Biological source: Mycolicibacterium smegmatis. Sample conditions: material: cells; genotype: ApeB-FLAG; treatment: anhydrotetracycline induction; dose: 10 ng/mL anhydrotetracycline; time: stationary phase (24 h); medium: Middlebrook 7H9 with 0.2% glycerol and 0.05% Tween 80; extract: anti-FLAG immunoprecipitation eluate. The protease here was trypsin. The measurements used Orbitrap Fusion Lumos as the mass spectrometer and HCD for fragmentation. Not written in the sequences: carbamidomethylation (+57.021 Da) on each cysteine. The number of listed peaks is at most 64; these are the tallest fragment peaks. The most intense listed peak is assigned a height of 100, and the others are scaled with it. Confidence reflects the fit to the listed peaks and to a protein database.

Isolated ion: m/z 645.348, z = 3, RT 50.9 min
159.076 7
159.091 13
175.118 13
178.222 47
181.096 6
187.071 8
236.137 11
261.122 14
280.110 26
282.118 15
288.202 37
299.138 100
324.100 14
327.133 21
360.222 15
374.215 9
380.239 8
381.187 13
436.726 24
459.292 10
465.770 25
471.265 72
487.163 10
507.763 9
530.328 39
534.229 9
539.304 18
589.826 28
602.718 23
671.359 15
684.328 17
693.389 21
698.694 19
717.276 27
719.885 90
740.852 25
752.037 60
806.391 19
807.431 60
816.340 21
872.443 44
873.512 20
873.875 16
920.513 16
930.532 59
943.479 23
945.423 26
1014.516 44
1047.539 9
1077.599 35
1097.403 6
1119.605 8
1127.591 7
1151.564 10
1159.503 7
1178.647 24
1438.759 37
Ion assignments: 360.22: y3; 436.73: b8^2; 459.29: y4; 507.76: b10^2; 530.33: y5; 684.33: b6-H2O; 693.39: y6; 807.43: y7; 872.44: b8; 920.51: y8; 943.48: b9; 1014.52: b10; 1119.61: y11; 1127.59: b11
Best hit: RIDETSLGAAINYAVNVK (0.99)
Modifications: none; Molecular formula: C84H140N24O28; Theoretical neutral mass: 1933.0269 Da; Share of listed intensity explained: 24%; Backbone bonds with an ion: 9 of 17; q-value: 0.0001; Residues the ladder does not order: R1-L7, N16-K18